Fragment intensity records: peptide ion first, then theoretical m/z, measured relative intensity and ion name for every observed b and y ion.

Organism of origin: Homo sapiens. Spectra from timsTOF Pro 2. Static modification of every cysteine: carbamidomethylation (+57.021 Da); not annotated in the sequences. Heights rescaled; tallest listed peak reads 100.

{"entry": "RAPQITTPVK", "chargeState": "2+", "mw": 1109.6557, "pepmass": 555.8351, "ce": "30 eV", "masses": [228.1455, 246.1812, 325.1983, 343.2340, 453.2568, 545.3293, 566.3409, 667.3886, 768.4363, 865.4890, 883.5247, 964.5574], "heights": [64, 39, 83, 54, 100, 17, 20, 62, 89, 36, 17, 46], "annotation": ["b2", "y2", "b3", "y3", "b4", "y5", "b5", "b6", "b7", "b8", "y8", "b9"]}

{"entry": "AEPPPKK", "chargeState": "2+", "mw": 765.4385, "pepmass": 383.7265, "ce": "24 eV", "masses": [275.2078, 298.1397, 372.2605, 395.1925, 469.3133, 492.2453, 566.3661, 620.3402], "heights": [31, 47, 40, 45, 100, 28, 15, 28], "annotation": ["y2", "b3", "y3", "b4", "y4", "b5", "y5", "b6"]}

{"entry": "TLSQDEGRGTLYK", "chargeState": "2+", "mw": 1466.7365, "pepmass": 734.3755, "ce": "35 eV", "masses": [545.2566, 581.3293, 737.4305, 794.4519, 923.4945, 1038.5215, 1158.5750, 1253.6121, 1321.6383], "heights": [49, 84, 51, 60, 38, 98, 40, 100, 42], "annotation": ["b5", "y5", "y6", "y7", "y8", "y9", "b11", "y11", "b12"]}

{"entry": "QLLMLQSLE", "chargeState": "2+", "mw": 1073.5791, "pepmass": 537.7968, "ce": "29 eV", "masses": [242.1499, 261.1445, 348.1765, 355.2340, 476.2351, 486.2745, 589.3192, 599.3585, 720.3597, 727.4171, 814.4492, 833.4437, 927.5332], "heights": [28, 52, 30, 39, 7, 62, 45, 100, 17, 12, 77, 20, 24], "annotation": ["b2", "y2", "y3", "b3", "y4", "b4", "y5", "b5", "y6", "b6", "b7", "y7", "b8"]}

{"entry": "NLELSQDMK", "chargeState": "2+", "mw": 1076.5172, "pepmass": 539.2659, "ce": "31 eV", "masses": [278.1533, 357.1768, 393.1802, 608.2708, 721.3549, 850.3975], "heights": [51, 47, 27, 52, 52, 100], "annotation": ["y2", "b3", "y3", "y5", "y6", "y7"]}

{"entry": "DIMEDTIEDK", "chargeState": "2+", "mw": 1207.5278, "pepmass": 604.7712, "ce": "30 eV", "masses": [229.1183, 262.1397, 360.1588, 391.1823, 489.2014, 504.2664, 604.2283, 605.3141, 705.2760, 720.3410, 818.3600, 849.3836, 980.4241, 1062.4296, 1093.5082], "heights": [27, 9, 26, 22, 7, 10, 10, 23, 6, 41, 2, 73, 100, 2, 8], "annotation": ["b2", "y2", "b3", "y3", "b4", "y4", "b5", "y5", "b6", "y6", "b7", "y7", "y8", "b9", "y9"]}

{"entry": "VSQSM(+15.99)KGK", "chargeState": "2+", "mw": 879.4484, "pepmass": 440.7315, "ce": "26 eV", "masses": [315.1663, 332.2292, 402.1983, 479.2646, 566.2966, 677.3287, 694.3552, 734.3502], "heights": [23, 10, 15, 16, 41, 22, 100, 6], "annotation": ["b3", "y3", "b4", "y4", "y5", "b6", "y6", "b7"]}

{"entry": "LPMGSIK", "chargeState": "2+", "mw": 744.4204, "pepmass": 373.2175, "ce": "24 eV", "masses": [211.1441, 260.1969, 347.2289, 399.2061, 404.2504, 486.2381, 535.2908, 599.3221, 632.3436], "heights": [14, 7, 20, 13, 39, 19, 100, 12, 79], "annotation": ["b2", "y2", "y3", "b4", "y4", "b5", "y5", "b6", "y6"]}